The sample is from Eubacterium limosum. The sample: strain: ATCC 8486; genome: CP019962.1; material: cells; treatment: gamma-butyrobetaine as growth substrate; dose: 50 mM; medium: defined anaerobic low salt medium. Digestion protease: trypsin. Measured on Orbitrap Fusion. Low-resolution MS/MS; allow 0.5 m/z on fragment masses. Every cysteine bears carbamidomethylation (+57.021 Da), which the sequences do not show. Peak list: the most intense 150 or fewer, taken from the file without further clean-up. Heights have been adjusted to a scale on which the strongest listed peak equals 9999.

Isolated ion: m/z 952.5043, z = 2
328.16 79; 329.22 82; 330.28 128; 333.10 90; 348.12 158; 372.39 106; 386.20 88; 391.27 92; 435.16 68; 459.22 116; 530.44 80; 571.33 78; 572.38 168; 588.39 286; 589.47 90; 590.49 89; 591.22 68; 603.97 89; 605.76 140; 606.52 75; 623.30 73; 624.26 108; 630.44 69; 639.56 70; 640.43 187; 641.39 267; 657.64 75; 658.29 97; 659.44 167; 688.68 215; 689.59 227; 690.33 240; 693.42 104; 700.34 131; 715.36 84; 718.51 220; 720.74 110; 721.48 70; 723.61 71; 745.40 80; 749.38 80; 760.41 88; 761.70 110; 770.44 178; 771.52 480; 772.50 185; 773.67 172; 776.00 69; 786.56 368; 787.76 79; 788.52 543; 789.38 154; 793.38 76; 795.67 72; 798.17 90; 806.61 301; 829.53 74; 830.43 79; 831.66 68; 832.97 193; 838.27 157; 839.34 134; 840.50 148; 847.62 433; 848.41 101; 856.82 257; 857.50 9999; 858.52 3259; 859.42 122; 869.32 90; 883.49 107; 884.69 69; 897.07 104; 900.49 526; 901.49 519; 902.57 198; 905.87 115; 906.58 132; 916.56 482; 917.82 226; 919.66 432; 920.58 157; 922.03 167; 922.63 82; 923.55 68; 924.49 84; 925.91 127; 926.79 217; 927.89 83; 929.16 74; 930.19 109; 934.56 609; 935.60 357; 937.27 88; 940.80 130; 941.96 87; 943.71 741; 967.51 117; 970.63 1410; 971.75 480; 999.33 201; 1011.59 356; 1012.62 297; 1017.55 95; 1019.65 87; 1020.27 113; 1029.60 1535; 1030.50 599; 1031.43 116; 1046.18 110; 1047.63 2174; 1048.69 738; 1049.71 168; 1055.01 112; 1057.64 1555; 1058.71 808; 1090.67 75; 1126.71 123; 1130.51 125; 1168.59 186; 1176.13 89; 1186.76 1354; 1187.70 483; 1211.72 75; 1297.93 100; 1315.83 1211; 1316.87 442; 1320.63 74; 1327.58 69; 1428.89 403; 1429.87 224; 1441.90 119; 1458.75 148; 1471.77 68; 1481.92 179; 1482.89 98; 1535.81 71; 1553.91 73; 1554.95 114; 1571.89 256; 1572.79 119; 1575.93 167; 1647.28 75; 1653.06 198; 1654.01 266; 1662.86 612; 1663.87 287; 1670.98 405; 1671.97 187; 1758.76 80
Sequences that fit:
- LQSFLEESLPANEIVSK 0.99
Mods: none; Elemental formula: C85H138N20O29; Monoisotopic mass: 1902.9939 Da; Precursor mass error: +0.1 ppm; Intensity explained: 66%; Cleavages seen: 11 of 16; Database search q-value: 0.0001; Order not fixed by the main ion series: L1-Q2, P10-A11, N12-I14, S16-K17
Labelled peaks: 689.59 -> y6; 718.51 -> b6; 788.52 -> y14^2+; 847.62 -> b7; 857.50 -> y8; 858.52 -> y8 13C; 916.56 -> b8-H2O; 934.56 -> b8; 935.60 -> b8 13C; 943.71 -> p-H2O^2+; 970.63 -> y9; 971.75 -> y9 13C; 1029.60 -> b9-H2O; 1030.50 -> b9-H2O 13C; 1047.63 -> b9; 1048.69 -> b9 13C; 1057.64 -> y10; 1058.71 -> y10 13C; 1186.76 -> y11; 1315.83 -> y12; 1316.87 -> y12 13C; 1428.89 -> y13; 1429.87 -> y13 13C; 1571.89 -> b14; 1572.79 -> b14 13C; 1654.01 -> b15-NH3; 1662.86 -> y15; 1663.87 -> y15 13C; 1670.98 -> b15; 1671.97 -> b15 13C